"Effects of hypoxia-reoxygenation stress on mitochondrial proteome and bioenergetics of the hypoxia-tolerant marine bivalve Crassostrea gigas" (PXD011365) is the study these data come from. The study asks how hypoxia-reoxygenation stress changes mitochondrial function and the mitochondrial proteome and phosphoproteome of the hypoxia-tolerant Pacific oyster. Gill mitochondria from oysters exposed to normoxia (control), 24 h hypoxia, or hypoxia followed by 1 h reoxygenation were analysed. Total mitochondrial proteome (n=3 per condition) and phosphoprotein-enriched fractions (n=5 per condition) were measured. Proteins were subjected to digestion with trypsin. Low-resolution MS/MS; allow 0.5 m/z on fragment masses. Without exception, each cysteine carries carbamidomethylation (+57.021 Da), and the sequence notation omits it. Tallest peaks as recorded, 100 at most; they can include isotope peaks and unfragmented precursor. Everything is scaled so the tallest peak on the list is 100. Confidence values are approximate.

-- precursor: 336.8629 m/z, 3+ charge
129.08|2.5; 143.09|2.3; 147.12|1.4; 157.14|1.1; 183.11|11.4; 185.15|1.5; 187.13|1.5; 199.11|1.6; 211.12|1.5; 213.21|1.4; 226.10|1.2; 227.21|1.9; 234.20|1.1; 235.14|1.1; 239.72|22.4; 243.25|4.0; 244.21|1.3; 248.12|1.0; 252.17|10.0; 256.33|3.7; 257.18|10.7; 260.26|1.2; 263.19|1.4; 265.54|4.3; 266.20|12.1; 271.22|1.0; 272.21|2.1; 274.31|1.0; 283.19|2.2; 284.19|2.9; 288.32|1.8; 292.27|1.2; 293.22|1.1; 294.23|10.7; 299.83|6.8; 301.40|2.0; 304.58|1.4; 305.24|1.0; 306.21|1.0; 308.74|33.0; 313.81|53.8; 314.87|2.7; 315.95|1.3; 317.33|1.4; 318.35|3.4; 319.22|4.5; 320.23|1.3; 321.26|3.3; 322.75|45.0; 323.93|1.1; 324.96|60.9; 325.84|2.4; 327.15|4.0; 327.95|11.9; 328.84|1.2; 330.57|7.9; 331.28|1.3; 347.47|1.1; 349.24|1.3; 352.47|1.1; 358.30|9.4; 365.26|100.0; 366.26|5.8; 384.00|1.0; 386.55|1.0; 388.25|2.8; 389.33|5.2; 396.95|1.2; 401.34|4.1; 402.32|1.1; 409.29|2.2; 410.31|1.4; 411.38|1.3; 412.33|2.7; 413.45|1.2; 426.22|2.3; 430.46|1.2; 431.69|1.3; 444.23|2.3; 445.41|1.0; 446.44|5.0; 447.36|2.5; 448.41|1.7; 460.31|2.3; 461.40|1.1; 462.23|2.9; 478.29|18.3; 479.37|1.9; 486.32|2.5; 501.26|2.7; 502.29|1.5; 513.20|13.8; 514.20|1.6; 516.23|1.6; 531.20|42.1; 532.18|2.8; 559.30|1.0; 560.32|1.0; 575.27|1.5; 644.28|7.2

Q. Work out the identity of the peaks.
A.
294.23: y2 +FK
365.26: y3 +A
183.11: y3++
478.29: y4 +I
239.72: y4++
283.19: y5++ +S
444.23: b4
531.20: b5 +S
266.20: b5++
644.28: b6 +I
322.75: b6++
358.30: b7++ +A
513.20: b5-H2O
257.18: b5-H2O++
313.81: b6-H2O++
366.26: y3 iso1
445.41: b4 iso1
479.37: y4 iso1
514.20: b5-H2O iso1
532.18: b5 iso1

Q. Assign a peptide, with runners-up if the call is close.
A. KLDSSIAFK 99%

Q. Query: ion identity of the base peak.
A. m/z 365.26 is identified as y3, representing the last 3 residues (AFK), charge 1+.

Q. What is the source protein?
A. Glutamate receptor-interacting protein 1 (CGI_10026499, K1S0N3), residues 768 to 776 (not unique: other genes encoding it, 1).

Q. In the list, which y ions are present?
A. y2, y3, y4 and y5.

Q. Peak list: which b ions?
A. b4, b5, b6 and b7.